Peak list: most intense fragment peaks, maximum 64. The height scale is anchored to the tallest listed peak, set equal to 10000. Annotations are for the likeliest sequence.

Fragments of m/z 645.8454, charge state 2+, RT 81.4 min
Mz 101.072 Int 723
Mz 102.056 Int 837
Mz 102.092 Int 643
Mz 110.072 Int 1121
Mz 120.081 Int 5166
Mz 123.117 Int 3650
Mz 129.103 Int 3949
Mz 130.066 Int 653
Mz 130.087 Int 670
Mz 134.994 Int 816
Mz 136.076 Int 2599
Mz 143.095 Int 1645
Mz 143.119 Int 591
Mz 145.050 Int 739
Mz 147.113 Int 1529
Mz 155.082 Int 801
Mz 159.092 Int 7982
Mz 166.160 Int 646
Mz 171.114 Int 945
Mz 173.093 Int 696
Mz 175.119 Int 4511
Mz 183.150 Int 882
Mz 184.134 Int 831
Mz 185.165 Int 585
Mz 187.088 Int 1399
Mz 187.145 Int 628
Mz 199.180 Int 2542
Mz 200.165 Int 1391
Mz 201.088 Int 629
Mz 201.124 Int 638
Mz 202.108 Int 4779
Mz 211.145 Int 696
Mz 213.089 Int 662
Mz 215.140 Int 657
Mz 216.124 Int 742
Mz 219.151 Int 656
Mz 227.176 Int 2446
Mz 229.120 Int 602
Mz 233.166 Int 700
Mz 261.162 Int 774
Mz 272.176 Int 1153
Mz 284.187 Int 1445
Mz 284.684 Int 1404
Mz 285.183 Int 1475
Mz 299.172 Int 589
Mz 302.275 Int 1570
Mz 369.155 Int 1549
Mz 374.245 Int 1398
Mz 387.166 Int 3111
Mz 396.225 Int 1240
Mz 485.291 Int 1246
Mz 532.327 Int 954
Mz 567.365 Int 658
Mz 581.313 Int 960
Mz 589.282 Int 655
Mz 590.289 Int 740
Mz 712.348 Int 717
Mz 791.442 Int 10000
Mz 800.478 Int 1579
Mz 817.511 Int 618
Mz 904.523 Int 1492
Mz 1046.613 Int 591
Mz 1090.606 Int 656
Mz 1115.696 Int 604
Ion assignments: y1 = 175.119 | y7 = 791.442 | y7^2 = 396.225 | y8 = 904.523 | y9 = 1090.606 | b2 = 201.088 | b3 = 387.166 | b3-H2O = 369.155 | a1 = 102.056 | a2 = 173.093 | immonium F = 120.081 | immonium W = 159.092
Leading candidate: EAWLPLATSFR
Reliability: confident
Other candidates: n/a
PTMs: none; Elemental formula: C61H91N15O16; Matched intensity: 38%; Bond coverage: 4 of 10; From protein: Acyl-CoA oxidase, partial (ACX, D7FYQ5); Taxon: Ectocarpus siliculosus; Observed mass: 1289.676 Da; Order taken from the database: E1-A2, P5-F10

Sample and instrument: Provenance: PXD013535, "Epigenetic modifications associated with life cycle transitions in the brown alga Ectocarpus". Sampled organism(s): Ectocarpus siliculosus. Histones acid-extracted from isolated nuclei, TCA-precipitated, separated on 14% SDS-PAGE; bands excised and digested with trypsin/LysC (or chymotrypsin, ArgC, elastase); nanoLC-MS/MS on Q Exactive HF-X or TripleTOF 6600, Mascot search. Recorded for this sample: strain: Ec32; material: histones from isolated nuclei; extract: acid-extracted histones, SDS-PAGE gel band, protease digest. The protease used was trypsin. The measurements used Q Exactive HF-X as the mass spectrometer and HCD for fragmentation.